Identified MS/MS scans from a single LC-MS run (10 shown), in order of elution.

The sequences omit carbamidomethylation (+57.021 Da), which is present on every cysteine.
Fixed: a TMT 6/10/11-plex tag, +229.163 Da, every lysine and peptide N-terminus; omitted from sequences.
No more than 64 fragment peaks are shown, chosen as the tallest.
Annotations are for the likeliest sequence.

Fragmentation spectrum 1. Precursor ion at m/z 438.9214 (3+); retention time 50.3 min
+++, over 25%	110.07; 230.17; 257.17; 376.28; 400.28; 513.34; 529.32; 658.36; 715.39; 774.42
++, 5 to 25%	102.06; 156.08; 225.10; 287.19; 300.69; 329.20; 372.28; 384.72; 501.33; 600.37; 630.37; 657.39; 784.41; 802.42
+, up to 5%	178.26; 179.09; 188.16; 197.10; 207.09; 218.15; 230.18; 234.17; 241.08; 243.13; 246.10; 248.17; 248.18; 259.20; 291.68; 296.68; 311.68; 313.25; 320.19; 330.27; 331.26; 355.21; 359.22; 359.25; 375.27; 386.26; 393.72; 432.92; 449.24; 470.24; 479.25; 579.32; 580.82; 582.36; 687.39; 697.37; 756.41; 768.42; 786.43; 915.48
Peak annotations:
ion	m/z
y1	376.28
b3	529.32
imm(H)	110.07
y2^2+	257.17
cleaved tag	230.17
b5	715.39
b2	400.28
a6	774.42
y2	513.34
b4	658.36
b6	802.42
a2	372.28
a3	501.33
b1	287.19
imm(E)	102.06
a4	630.37
b6-18	784.41
y4	657.39
y3^2+	300.69
y3	600.37
internal-SH	225.10
y5-18^2+	384.72
y4^2+	329.20
y3-18^2+	291.68
a5	687.39
internal-SH-28	197.10
y5	786.43
y6-18^2+	449.24
p-18^3+	432.92
y1-17	359.25
y3-18	582.36
a1	259.20
y6	915.48
y5-18	768.42
y4-18^2+	320.19
internal-LE	243.13
b7^2+	470.24
internal-SH-18	207.09
y5^2+	393.72
b5-18	697.37
Assignment: GLEEGSHK
Match confidence: high, 99%

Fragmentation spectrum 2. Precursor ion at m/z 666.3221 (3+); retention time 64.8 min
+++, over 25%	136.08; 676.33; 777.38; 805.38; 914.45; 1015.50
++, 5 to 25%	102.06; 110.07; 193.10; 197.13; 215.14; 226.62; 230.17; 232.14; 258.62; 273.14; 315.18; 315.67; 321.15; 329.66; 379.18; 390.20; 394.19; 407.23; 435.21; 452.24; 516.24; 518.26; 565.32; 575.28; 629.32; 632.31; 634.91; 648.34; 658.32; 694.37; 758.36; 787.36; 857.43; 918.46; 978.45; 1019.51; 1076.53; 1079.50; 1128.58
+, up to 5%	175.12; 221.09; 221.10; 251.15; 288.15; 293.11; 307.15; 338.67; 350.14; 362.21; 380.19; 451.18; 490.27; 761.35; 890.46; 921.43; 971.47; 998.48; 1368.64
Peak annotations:
ion	m/z
b5	805.38
y8-64	914.45
y9-64	1015.50
b4	676.33
imm(Y)	136.08
a5	777.38
y4-64	452.24
y5-64	565.32
y6-64	694.37
b3	575.28
b4-18	658.32
b6	918.46
b1	390.20
b2	518.26
y3-64	315.18
y7-64	857.43
y4	516.24
b8	1076.53
a4	648.34
imm(H)	110.07
internal-GY-28	193.10
imm(E)	102.06
cleaved tag	230.17
y2	232.14
y8	978.45
y5	629.32
y9	1079.50
y4-64^2+	226.62
b5-18	787.36
y6	758.36
y3	379.18
b7	1019.51
internal-IT	215.14
y10-64	1128.58
y4^2+	258.62
internal-IT-18	197.13
a6	890.46
y1	175.12
a1	362.21
internal-YE	293.11
internal-GY	221.09
internal-IH	251.15
internal-GYE	350.14
a2	490.27
internal-TGYE	451.18
internal-EIH	380.19
b10	1368.64
y7	921.43
Assignment: CQGTEITGYEIHM(+15.99)GR
Match confidence: high, 99%

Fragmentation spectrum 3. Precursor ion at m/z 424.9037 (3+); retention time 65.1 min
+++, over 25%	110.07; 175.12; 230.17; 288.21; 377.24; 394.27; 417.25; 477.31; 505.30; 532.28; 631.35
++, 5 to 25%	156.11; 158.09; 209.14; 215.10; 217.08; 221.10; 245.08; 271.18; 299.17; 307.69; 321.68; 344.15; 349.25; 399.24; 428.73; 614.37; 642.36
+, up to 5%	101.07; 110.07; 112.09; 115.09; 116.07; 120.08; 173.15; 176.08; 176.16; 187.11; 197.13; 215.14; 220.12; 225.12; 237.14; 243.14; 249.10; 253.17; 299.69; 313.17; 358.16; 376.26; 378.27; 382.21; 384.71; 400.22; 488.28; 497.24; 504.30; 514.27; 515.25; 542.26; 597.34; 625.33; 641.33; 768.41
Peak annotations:
ion	m/z
b2	505.30
imm(H)	110.07
b1	377.24
y2	288.21
y4	532.28
y1	175.12
y3	417.25
y5	631.35
a2	477.31
cleaved tag	230.17
a1	349.25
internal-DE	245.08
y2-17	271.18
y1-17	158.09
b3	642.36
a3	614.37
b3^2+	321.68
b5^2+	428.73
internal-VD	215.10
internal-VDE	344.15
internal-DE-28	217.08
internal-HV-28	209.14
y3-18	399.24
y4-17	515.25
y6	768.41
imm(F)	120.08
internal-EL-28	215.14
b3-17^2+	313.17
b3-17	625.33
y6^2+	384.71
internal-HV	237.14
imm(R-17)	112.09
y3-17	400.22
internal-DEL	358.16
internal-VD-28	187.11
imm(Q)	101.07
y4-18	514.27
b2-17	488.28
internal-EL	243.14
internal-EL-18	225.12
Assignment: FQHVDELR
Match confidence: high, 99%

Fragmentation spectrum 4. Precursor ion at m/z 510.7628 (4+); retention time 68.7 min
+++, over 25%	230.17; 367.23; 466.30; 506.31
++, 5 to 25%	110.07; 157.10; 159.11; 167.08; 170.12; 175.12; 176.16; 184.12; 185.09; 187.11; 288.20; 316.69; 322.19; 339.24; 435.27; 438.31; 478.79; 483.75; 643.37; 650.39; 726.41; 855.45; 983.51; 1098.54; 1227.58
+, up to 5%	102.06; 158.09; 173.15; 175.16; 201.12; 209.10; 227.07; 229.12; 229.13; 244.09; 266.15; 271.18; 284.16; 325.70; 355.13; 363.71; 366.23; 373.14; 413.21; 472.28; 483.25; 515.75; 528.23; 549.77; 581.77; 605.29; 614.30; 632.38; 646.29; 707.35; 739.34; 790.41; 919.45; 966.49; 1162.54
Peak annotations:
ion	m/z
b1	367.23
b2	466.30
cleaved tag	230.17
y4	506.31
y5	643.37
a1	339.24
internal-SV-28	159.11
y1	175.12
y6-64	726.41
y3	435.27
y7-64	855.45
a2	438.31
internal-PS	185.09
internal-PS-28	157.10
imm(H)	110.07
internal-PS-18	167.08
y9-64	1098.54
y10-64	1227.58
y2	288.20
b4	650.39
y8-64	983.51
b4-18^2+	316.69
internal-SV	187.11
y5^2+	322.19
b1^2+	184.12
internal-DQ	244.09
b4-18	632.38
internal-EDQ-18	355.13
b4^2+	325.70
internal-EDQ	373.14
y12-64^2+	707.35
internal-VPS-18	266.15
y6	790.41
y10-64^2+	614.30
y9-64^2+	549.77
internal-VE-28	201.12
y8-17^2+	515.75
internal-VE	229.12
imm(E)	102.06
y7	919.45
y1-17	158.09
y2-17	271.18
internal-HA	209.10
internal-VPS	284.16
y9^2+	581.77
y10^2+	646.29
y12^2+	739.34
internal-PSVED	528.23
b5-18^2+	366.23
internal-PSVE	413.21
y9	1162.54
Assignment: HVPSVEDQEM(+15.99)HAFLR
Match confidence: high, 99%

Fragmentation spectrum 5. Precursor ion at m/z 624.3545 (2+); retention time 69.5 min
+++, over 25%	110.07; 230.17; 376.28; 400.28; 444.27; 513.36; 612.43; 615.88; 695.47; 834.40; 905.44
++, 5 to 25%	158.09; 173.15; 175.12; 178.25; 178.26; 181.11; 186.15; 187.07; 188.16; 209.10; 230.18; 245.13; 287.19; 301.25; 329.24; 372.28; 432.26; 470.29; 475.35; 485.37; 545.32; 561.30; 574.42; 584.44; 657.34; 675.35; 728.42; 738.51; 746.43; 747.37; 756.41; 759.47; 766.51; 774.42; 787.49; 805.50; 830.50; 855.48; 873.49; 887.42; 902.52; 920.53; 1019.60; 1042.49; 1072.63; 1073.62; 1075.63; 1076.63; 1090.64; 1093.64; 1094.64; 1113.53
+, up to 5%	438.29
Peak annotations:
ion	m/z
cleaved tag	230.17
y1	175.12
b5	759.47
b1	287.19
y1-17	158.09
y4^2+	245.13
Assignment: GYVIPNEAR
Match confidence: fairly high, 90%

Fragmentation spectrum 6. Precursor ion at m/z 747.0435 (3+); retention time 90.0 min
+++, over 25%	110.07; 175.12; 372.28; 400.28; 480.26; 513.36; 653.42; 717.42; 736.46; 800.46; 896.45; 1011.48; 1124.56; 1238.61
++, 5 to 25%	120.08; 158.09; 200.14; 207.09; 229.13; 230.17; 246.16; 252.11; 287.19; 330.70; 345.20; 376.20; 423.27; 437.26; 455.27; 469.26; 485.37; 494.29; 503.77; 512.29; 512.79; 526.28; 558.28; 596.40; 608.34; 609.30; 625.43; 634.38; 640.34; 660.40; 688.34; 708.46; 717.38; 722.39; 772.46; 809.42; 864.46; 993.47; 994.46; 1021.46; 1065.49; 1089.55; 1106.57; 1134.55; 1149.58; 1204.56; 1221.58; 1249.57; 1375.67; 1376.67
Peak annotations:
ion	m/z
imm(H)	110.07
y8	896.45
y9	1011.48
b5-64	653.42
y10	1124.56
y11	1238.61
b3	513.36
a2	372.28
b2	400.28
y4	480.26
y1	175.12
b6-64	800.46
b5	717.42
y7	809.42
internal-HN	252.11
y11-17	1221.58
y5	609.30
b4-64	596.40
b1	287.19
cleaved tag	230.17
y6	722.39
a3	485.37
y2-17	229.13
imm(F)	120.08
b4	660.40
y1-17	158.09
y12 M+1	1376.67
y2	246.16
y9-18 M+1	994.46
b6	864.46
y9-18	993.47
y12	1375.67
y3-17	376.20
b8^2+	558.28
y12^2+	688.34
Assignment: GILM(+15.99)GM(+15.99)HNLDSSIESFAR
Match confidence: high, 99%

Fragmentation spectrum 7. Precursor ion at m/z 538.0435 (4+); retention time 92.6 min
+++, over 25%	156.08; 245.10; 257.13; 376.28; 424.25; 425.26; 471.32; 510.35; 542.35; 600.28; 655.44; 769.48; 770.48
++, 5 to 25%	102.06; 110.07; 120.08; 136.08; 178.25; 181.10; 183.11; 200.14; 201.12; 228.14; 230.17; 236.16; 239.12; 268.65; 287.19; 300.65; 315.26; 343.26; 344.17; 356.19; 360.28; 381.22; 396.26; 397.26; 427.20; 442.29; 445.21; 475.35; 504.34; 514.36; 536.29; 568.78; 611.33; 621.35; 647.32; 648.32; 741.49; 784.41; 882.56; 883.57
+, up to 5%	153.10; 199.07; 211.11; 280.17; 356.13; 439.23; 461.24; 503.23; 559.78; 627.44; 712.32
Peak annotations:
ion	m/z
y1	376.28
cleaved tag	230.17
imm(H)	110.07
imm(F)	120.08
imm(Y)	136.08
b4	784.41
y2	475.35
b8^2+	568.78
b3	621.35
imm(E)	102.06
b5^2+	461.24
b8-18^2+	559.78
Assignment: EVYYHTGGIYDFVK
Match confidence: fairly high, 90%

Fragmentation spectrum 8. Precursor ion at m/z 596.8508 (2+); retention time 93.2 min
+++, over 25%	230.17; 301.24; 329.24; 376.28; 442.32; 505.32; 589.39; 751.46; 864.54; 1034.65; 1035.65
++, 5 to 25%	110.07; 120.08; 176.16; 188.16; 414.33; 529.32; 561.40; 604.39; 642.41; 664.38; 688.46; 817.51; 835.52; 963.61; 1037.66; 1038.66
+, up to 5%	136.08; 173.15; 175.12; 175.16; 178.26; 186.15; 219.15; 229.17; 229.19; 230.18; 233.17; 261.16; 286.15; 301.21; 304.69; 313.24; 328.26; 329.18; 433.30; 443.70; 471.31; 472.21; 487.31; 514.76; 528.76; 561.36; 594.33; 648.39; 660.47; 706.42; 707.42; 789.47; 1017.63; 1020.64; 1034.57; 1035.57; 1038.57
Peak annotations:
ion	m/z
cleaved tag	230.17
b3	529.32
y5	664.38
b4	642.41
imm(F)	120.08
y1	175.12
b1	301.21
b5	789.47
y2-17	286.15
Assignment: ALDLFTQR
Match confidence: fairly high, 90%

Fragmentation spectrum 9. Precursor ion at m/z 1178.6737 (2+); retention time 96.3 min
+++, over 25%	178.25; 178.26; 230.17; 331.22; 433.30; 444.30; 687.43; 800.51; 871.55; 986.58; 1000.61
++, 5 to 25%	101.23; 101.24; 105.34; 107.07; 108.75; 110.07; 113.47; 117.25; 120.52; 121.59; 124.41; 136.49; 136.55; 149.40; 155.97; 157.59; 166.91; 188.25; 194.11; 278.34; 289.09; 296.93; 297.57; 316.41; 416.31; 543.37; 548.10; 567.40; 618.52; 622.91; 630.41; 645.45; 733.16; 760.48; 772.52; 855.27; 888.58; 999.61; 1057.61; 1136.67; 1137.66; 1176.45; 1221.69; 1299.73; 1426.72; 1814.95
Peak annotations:
ion	m/z
y7	986.58
y2	433.30
cleaved tag	230.17
b2	444.30
b5	687.43
b1	331.22
b7	871.55
b6	800.51
b3	543.37
y4	645.45
y5	760.48
y8	1057.61
b9 M+1	1137.66
b9	1136.67
b10	1299.73
b8	999.61
imm(H)	110.07
b4	630.41
a6	772.52
a2	416.31
Assignment: TIVSGIAQHYAPEDLVGK
Match confidence: high, 99%

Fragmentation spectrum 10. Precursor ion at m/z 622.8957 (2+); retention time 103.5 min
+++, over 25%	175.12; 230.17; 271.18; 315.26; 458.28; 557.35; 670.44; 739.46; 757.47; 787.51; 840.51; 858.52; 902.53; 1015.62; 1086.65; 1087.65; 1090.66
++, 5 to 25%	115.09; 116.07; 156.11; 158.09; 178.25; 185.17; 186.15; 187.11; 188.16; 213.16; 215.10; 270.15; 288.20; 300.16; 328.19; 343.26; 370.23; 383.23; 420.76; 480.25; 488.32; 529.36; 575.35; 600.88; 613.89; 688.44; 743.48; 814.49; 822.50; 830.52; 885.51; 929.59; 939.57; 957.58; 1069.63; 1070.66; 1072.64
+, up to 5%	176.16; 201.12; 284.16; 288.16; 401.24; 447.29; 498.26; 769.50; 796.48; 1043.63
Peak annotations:
ion	m/z
b2	458.28
y1	175.12
cleaved tag	230.17
y7	787.51
b3	557.35
y8	902.53
b6-18	840.51
b4	670.44
b6	858.52
b5-18	739.46
b5	757.47
y2-17	271.18
a1	315.26
b7	957.58
b7-18	939.57
b1	343.26
y6	688.44
y1-17	158.09
p-18^2+	613.89
y5	575.35
internal-DVI	328.19
y2	288.20
a3	529.36
internal-STV-18	270.15
a6	830.52
internal-VI-28	185.17
y8-17	885.51
y4	488.32
internal-VI	213.16
b8	1070.66
a7	929.59
internal-DV	215.10
internal-DV-28	187.11
internal-IS	201.12
y7-18	769.50
internal-VIST	401.24
internal-STV	288.16
Assignment: IDVISTVIR
Match confidence: high, 99%

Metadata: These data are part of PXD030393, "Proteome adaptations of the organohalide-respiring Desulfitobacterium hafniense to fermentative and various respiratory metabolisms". This one is from Desulfitobacterium hafniense DCB-2. Sample details: strain: DCB-2; material: cells; extract: OFF-Gel peptide fraction; fraction: 05. Peptides were produced with trypsin as the protease. The instrument in this experiment was Orbitrap Fusion Lumos; ions were fragmented by HCD.